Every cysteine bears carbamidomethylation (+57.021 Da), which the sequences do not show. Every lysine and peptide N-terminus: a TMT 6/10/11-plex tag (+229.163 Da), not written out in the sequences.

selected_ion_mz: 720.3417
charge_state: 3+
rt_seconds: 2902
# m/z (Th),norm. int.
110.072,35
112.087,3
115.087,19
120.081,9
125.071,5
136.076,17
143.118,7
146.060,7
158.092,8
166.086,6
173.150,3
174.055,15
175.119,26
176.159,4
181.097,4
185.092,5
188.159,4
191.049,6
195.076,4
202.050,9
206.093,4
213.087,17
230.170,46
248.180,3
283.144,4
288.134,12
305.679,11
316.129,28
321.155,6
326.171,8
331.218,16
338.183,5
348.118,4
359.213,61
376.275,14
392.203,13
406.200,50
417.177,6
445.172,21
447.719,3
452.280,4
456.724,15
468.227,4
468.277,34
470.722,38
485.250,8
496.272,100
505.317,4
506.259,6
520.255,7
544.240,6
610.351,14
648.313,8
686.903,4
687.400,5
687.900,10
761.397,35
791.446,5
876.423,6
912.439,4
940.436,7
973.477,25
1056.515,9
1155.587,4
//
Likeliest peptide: EHPW(diox)EVM(ox)PDLYFYR
Est. probability: 0.90
Calculated mass: 2158.0033 Da
Error: +0.0 ppm
Matched intensity: 75%
Taxon: Mus musculus
Neutral mass: 2158.003 Da
Residues the ladder does not order: P3-W4
Labelled peaks: 110.072 is immonium H; 112.087 is immonium R-NH3; 120.081 is immonium F; 136.076 is immonium Y; 158.092 is y1-NH3+; 175.119 is y1+; 185.092 is internal-PD-CO; 213.087 is internal-PD; 230.170 is tag ion; 288.134 is internal-PW(diox)-CO; 316.129 is internal-PW(diox); 321.155 is y2-NH3+; 326.171 is internal-PDL; 331.218 is a1+; 338.183 is y2+; 348.118 is internal-W(diox)E; 359.213 is b1+; 406.200 is b4++; 445.172 is internal-PW(diox)E; 468.227 is y3-NH3+; 468.277 is a2+; 470.722 is b5++; 485.250 is y3+; 496.272 is b2+; 520.255 is b6++; 544.240 is internal-PW(diox)EV; 648.313 is y4+; 761.397 is y5+; 876.423 is y6+; 912.439 is a5+; 940.436 is b5+; 973.477 is y7+; 1056.515 is y8-CH4SO+; 1155.587 is y9-CH4SO+

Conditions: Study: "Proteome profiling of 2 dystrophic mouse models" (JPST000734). Material from Mus musculus was analysed. Sample conditions: strain: C57BL/6 background; material: tibialis anterior muscle; health: mixed: healthy and Duchenne muscular dystrophy models; multiplexed genotypes: wild type, mdx, mdx52 (3 mice each); fraction: IEF fraction 50. Digested with trypsin. Acquisition details: instrument Q Exactive, fragmentation HCD.